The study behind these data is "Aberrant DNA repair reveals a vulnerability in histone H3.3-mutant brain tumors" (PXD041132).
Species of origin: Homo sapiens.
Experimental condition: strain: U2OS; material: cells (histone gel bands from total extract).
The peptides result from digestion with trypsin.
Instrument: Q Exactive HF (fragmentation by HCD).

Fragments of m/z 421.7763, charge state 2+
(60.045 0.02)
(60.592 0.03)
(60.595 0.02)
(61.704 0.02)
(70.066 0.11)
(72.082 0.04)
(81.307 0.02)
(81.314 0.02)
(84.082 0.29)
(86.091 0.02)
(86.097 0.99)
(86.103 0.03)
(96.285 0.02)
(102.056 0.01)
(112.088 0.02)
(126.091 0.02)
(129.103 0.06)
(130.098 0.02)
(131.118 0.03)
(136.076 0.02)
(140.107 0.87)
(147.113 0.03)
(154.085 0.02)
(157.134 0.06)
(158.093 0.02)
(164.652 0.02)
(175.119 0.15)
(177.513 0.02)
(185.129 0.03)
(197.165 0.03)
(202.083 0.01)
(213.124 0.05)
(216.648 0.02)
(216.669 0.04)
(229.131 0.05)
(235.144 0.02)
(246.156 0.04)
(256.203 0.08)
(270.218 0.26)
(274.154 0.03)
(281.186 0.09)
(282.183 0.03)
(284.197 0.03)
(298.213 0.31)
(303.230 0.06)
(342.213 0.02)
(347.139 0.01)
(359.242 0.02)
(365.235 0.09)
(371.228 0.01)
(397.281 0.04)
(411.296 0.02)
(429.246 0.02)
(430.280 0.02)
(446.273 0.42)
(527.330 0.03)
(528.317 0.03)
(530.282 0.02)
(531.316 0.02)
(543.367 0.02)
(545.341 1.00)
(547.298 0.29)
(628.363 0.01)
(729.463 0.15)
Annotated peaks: 175.12 (y_1 +R) | 246.16 (y_2 +A) | 359.24 (y_3 +L) | 446.27 (y_4 +S) | 545.34 (y_5 +V) | 729.46 (y_6 +K[Propionyl]) | 365.24 (y_6++) | 298.21 (b_2 +LK[Propionyl]) | 397.28 (b_3 +V) | 158.09 (y_1-NH3) | 229.13 (y_2-NH3) | 342.21 (y_3-NH3) | 429.25 (y_4-NH3) | 527.33 (y_5-H2O) | 528.32 (y_5-NH3) | 281.19 (b_2-NH3) | 270.22 (a_2) | 157.13 (int(LA-CO)) | 185.13 (int(LA)) | 256.20 (int(K[Propionyl]V-CO)) | 284.20 (int(K[Propionyl]V)) | 371.23 (int(K[Propionyl]VS)) | 60.05 (imm S) | 72.08 (imm V) | 86.10 (imm L/I) | 112.09 (imm R-NH3)
Proposed sequence: LK[Propionyl]VSLAR
Confidence in the match: 0.90
Modified residues: propionylation on K2
Formula: C38H71N11O10
Calculated mass: 841.5385 Da
Error: -0.6 ppm
Explained intensity: 63%
Backbone bonds with an ion: 6 of 6
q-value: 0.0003
From protein: RNA-binding protein EWS (EWSR1, Q01844)
Location: 440-446
Precursor neutral mass: 841.538 Da
Order not fixed by the main ion series: none